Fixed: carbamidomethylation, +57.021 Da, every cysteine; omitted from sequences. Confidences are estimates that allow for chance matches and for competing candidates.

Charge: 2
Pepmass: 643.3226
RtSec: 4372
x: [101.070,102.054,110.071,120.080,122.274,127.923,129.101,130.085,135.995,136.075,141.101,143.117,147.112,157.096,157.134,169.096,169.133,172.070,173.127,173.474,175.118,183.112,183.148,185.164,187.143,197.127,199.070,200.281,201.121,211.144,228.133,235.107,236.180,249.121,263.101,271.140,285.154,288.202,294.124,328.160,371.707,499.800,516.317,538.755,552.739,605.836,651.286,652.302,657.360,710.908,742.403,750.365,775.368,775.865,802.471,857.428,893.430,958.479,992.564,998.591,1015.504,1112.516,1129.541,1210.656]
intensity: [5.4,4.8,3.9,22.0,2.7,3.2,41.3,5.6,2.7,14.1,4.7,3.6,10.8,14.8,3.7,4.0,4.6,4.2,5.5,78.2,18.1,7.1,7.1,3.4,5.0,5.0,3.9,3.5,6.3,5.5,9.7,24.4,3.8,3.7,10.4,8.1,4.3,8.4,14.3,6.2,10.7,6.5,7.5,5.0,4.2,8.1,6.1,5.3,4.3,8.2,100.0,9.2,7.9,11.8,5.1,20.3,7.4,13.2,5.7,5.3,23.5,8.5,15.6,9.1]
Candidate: [+43.0058]-LNGTDPEEVIR
Confidence: very likely
Modifications: carbamylation on the N-terminus; Elemental formula: C53H88N16O21; Precursor error: -0.3 ppm; Bond coverage: 8 of 10; Observed mass: 1284.631 Da; Stretches of unproven order: P6-E7, E8-V9
Matched peaks: {"102.054": "imm. E", "129.101": "a1", "157.096": "b1", "172.070": "int(NG)", "175.118": "y1", "271.140": "b2", "288.202": "y2", "328.160": "b3", "371.707": "y6 2+", "516.317": "y4", "742.403": "y6", "857.428": "y7", "958.479": "y8", "1015.504": "y9", "1112.516": "y10-NH3", "1129.541": "y10"}

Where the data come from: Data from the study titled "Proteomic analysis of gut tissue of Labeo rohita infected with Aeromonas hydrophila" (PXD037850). The sample derives from Labeo rohita. The sample: material: intestine tissue; treatment: vehicle (PBS injection); time: 48 hours post infection. Digest: trypsin. The mass spectrometer used was Orbitrap Fusion, with HCD as the fragmentation method.